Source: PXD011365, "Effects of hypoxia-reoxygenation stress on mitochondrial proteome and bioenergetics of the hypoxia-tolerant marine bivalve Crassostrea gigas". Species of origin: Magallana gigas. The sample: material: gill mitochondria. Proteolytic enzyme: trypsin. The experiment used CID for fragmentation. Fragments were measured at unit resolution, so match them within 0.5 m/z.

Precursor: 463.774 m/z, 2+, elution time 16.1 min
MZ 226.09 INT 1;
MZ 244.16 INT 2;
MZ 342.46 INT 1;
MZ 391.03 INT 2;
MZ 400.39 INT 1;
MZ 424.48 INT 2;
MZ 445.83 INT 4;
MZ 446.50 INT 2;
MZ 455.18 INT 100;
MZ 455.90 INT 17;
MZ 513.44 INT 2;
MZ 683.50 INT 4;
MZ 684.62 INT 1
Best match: QDGLLRPK - high
Monoisotopic mass: 925.5345 Da | Share of listed intensity explained: 73% | Backbone bonds with an ion: 1 of 7 | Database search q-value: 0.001 | Order not shown by the fragments: Q1-L5, R6-K8
What each peak is: 400.39 y(3)+ | 455.18 prec-H2O++